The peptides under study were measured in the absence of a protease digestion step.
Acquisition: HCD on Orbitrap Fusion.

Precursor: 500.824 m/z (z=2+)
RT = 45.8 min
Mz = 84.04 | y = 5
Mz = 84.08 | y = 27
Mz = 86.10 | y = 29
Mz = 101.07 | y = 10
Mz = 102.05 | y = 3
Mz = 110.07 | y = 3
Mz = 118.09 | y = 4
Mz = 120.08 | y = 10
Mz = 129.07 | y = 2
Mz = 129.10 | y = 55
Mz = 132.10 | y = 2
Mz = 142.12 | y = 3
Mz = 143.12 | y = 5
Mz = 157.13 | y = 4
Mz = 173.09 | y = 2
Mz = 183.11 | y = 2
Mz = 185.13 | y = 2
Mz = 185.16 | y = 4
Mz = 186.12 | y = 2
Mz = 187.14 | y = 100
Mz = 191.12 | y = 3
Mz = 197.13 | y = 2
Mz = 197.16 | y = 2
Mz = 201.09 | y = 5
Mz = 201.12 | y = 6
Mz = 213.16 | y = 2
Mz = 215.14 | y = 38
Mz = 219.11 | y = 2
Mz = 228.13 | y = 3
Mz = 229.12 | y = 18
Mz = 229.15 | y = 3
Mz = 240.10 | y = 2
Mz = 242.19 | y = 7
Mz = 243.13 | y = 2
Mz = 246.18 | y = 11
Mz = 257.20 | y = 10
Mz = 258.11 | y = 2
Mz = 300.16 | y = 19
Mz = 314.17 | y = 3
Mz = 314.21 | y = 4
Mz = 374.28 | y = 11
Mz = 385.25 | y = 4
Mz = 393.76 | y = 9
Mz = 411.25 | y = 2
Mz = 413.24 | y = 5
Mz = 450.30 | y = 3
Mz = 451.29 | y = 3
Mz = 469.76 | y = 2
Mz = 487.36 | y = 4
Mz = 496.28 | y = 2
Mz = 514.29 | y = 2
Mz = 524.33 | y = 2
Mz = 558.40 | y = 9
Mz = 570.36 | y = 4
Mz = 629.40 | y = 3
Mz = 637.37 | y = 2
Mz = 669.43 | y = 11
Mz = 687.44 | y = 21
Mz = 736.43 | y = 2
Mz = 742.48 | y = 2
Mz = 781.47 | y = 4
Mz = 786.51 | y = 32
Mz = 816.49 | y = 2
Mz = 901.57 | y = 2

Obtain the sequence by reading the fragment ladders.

The precursor appears at m/z 500.824 with charge 2+; its neutral mass is 999.633 Da.

For the y series, read from the C-terminus and start from water plus a proton (19.018):
y1 118.09: +99.07 = V
y2 246.18: +128.09 = K
y3 374.28: +128.10 = K
y4 487.36: +113.08 = L/I
y5 558.40: +71.04 = A
y6 687.44: +129.04 = E
y7 786.51: +99.07 = V
The last y ion falls 214.13 short of MH+, which corresponds to possibly L/I + T (order not shown)

b ladder, read from the N-terminal end, beginning with a proton (1.007):
b2 215.14: +214.13 = possibly L/I + T (order not shown)
b3 314.21: +99.07 = V
b5 514.29: +200.08 = possibly A + E, or C + P (order not shown)

Result: (214.13 Da)VEALKKV, incomplete where a mass is shown. L is written for L/I.

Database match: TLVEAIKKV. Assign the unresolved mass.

214.13 = TL (calculated 214.132)
The peptide's calculated mass is 999.633 Da.

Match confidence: very strong
Fragment ions:
118.09  y1
246.18  y2
374.28  y3
487.36  y4
558.40  y5
687.44  y6
786.51  y7
393.76  y7++
450.30  y8++
215.14  b2
314.21  b3
514.29  b5
229.15  y2-NH3
669.43  y6-H2O
385.25  y7-NH3++
197.13  b2-H2O
496.28  b5-H2O
187.14  a2
157.13  int AI-CO
173.09  int EA-CO
185.13  int AI
185.16  int LV-CO
201.09  int EA
201.12  int VE-CO
213.16  int LV
229.12  int VE
242.19  int IK
257.20  int KK
300.16  int VEA
314.17  int EAI
413.24  int LVEA
84.04  imm(E-H2O)
84.08  imm(K-NH3)
86.10  imm(L/I)
102.05  imm(E)